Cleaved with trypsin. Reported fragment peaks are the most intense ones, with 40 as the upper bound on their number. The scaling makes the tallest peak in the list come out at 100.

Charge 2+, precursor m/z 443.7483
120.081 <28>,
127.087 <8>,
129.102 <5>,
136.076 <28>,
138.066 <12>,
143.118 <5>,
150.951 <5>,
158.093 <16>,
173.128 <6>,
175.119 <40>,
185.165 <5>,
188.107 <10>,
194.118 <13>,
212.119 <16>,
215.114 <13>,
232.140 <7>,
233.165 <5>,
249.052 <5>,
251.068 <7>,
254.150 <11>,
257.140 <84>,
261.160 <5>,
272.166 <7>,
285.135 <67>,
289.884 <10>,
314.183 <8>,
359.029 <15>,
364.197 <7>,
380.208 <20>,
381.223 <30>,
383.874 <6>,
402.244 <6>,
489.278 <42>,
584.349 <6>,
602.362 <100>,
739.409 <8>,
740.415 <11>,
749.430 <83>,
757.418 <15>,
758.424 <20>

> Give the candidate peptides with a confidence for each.
HFLSAVGR (99%)

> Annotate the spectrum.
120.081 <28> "immonium F",
127.087 <8> "unknown",
129.102 <5> "unknown",
136.076 <28> "unknown",
138.066 <12> "unknown",
143.118 <5> "unknown",
150.951 <5> "unknown",
158.093 <16> "y1-NH3",
173.128 <6> "unknown",
175.119 <40> "y1",
185.165 <5> "unknown",
188.107 <10> "unknown",
194.118 <13> "unknown",
212.119 <16> "unknown",
215.114 <13> "y2-NH3",
232.140 <7> "y2",
233.165 <5> "internal FL-CO",
249.052 <5> "unknown",
251.068 <7> "unknown",
254.150 <11> "unknown",
257.140 <84> "a2",
261.160 <5> "internal FL",
272.166 <7> "unknown",
285.135 <67> "b2",
289.884 <10> "unknown",
314.183 <8> "y3-NH3",
359.029 <15> "unknown",
364.197 <7> "unknown",
380.208 <20> "b3-H2O",
381.223 <30> "unknown",
383.874 <6> "unknown",
402.244 <6> "y4",
489.278 <42> "y5",
584.349 <6> "y6-H2O",
602.362 <100> "y6",
739.409 <8> "unknown",
740.415 <11> "unknown",
749.430 <83> "y7",
757.418 <15> "unknown",
758.424 <20> "unknown"

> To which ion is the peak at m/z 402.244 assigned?
m/z 402.244: y4, the last 4 residues (AVGR), charge 1+.

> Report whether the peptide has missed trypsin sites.
The peptide contains none.

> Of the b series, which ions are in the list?
b2.

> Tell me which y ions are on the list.
y1, y2, y4, y5, y6 and y7.